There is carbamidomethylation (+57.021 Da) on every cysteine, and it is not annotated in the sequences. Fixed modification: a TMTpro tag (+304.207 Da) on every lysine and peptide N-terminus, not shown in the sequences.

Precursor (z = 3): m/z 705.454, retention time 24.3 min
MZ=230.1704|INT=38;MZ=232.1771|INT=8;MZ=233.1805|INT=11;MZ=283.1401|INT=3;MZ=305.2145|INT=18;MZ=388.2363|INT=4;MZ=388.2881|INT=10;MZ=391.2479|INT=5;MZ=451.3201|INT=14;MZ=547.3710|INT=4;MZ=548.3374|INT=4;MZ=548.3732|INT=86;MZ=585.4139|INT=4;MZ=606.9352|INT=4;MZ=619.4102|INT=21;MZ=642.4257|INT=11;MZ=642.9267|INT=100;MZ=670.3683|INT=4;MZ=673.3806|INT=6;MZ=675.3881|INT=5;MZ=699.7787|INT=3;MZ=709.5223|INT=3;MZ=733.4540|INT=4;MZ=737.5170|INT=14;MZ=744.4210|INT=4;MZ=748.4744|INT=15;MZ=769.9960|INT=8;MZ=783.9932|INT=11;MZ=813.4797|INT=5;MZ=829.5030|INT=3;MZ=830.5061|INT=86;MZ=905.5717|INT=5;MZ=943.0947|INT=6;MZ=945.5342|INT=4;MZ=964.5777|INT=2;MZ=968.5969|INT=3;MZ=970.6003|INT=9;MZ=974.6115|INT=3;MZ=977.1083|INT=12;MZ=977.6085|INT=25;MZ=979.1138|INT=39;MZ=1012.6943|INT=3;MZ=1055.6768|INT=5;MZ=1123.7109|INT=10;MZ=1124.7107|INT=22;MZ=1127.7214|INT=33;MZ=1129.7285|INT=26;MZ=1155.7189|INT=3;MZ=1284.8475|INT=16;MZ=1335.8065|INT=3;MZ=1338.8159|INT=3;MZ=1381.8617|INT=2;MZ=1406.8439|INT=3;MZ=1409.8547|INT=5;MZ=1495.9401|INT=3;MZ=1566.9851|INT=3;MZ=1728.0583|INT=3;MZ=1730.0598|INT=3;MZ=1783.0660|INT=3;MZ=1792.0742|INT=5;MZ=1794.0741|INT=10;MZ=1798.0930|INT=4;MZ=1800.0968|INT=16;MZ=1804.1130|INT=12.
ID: KKDPNAPK
Assignment confidence: 99%
Alternatives: none found
Mods: only the fixed ones | Chemical formula: C71[13C]28H168N16[15N]8O24 | Monoisotopic mass: 2113.3365 Da | Intensity explained: 51% | Backbone bonds with an ion: 7 of 7 | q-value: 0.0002 | Neutral mass: 2113.340 Da | Stretches of unproven order: none
Matched peaks:
MZ=230.1704|INT=38 ?;MZ=232.1771|INT=8 ?;MZ=233.1805|INT=11 ?;MZ=283.1401|INT=3 PNA internal;MZ=305.2145|INT=18 whole tag;MZ=388.2363|INT=4 ?;MZ=388.2881|INT=10 ?;MZ=391.2479|INT=5 ?;MZ=451.3201|INT=14 y1;MZ=547.3710|INT=4 ?;MZ=548.3374|INT=4 KD internal;MZ=548.3732|INT=86 y2;MZ=585.4139|INT=4 b2^2;MZ=606.9352|INT=4 ?;MZ=619.4102|INT=21 y3;MZ=642.4257|INT=11 ?;MZ=642.9267|INT=100 b3^2;MZ=670.3683|INT=4 ?;MZ=673.3806|INT=6 ?;MZ=675.3881|INT=5 ?;MZ=699.7787|INT=3 precursor-NH3^3;MZ=709.5223|INT=3 a1;MZ=733.4540|INT=4 y4;MZ=737.5170|INT=14 b1;MZ=744.4210|INT=4 ?;MZ=748.4744|INT=15 b5^2;MZ=769.9960|INT=8 ?;MZ=783.9932|INT=11 b6^2;MZ=813.4797|INT=5 y5-NH3;MZ=829.5030|INT=3 ?;MZ=830.5061|INT=86 y5;MZ=905.5717|INT=5 ?;MZ=943.0947|INT=6 ?;MZ=945.5342|INT=4 y6;MZ=964.5777|INT=2 ?;MZ=968.5969|INT=3 ?;MZ=970.6003|INT=9 ?;MZ=974.6115|INT=3 ?;MZ=977.1083|INT=12 ?;MZ=977.6085|INT=25 ?;MZ=979.1138|INT=39 ?;MZ=1012.6943|INT=3 ?;MZ=1055.6768|INT=5 ?;MZ=1123.7109|INT=10 ?;MZ=1124.7107|INT=22 ?;MZ=1127.7214|INT=33 ?;MZ=1129.7285|INT=26 ?;MZ=1155.7189|INT=3 ?;MZ=1284.8475|INT=16 b3;MZ=1335.8065|INT=3 ?;MZ=1338.8159|INT=3 ?;MZ=1381.8617|INT=2 ?;MZ=1406.8439|INT=3 ?;MZ=1409.8547|INT=5 ?;MZ=1495.9401|INT=3 b5;MZ=1566.9851|INT=3 b6;MZ=1728.0583|INT=3 ?;MZ=1730.0598|INT=3 ?;MZ=1783.0660|INT=3 ?;MZ=1792.0742|INT=5 ?;MZ=1794.0741|INT=10 ?;MZ=1798.0930|INT=4 ?;MZ=1800.0968|INT=16 ?;MZ=1804.1130|INT=12 ?.

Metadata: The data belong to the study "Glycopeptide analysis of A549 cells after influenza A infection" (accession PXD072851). Sample details: organism: Homo sapiens; influenza A virus; strain: A549; material: cells; fraction: F14. Proteins were subjected to digestion with trypsin. For these spectra the fragmentation method was HCD.